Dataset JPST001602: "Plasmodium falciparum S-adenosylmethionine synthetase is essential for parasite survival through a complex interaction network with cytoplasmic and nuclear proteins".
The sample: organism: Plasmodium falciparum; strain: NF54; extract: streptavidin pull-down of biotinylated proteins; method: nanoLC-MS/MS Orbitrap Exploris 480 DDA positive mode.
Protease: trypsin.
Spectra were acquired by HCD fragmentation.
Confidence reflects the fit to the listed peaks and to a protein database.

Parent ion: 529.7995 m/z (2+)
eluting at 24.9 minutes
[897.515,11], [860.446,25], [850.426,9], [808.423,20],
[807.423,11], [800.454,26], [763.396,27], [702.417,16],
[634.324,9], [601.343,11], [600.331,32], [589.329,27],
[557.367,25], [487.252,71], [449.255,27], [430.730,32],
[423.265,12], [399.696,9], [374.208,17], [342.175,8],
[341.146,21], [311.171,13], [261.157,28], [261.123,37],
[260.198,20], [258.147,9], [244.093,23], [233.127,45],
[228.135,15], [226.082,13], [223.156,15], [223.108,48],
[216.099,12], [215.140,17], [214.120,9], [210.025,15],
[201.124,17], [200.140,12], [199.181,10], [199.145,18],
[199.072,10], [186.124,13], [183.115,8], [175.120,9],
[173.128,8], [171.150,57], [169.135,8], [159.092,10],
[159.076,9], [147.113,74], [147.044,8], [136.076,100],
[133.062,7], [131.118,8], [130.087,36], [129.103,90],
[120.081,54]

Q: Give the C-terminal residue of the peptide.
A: Lysine, written K.

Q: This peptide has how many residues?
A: It contains 9 residues.

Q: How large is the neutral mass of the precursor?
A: By the relation M = (m/z − 1.00728) × 2, M is 1057.584 Da.

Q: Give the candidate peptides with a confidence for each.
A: {"VVPYLPENK": "99%"}

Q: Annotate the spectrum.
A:
| m/z | ion |
|---|---|
| 136.076 | Imm-Y |
| 129.103 | y1-H2O |
| 147.113 | y1 |
| 487.252 | y4 |
| 171.150 | a2 |
| 130.087 | y1-NH3 |
| 600.331 | y5 |
| 430.730 | y7²⁺ |
| 261.157 | y2 |
| 763.396 | y6 |
| 860.446 | y7 |
| 341.146 | PEN internal |
| 199.145 | b2 |
| 374.208 | PYL internal |

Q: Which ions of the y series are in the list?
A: y1, y2, y4, y5, y6 and y7.

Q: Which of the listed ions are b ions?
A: b2.

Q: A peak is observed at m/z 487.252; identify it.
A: Ion y4 is the peak at m/z 487.252: the last 4 residues (PENK), charge 1+.

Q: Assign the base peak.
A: The identity of the m/z 136.076 peak is Imm-Y: the immonium ion of tyrosine.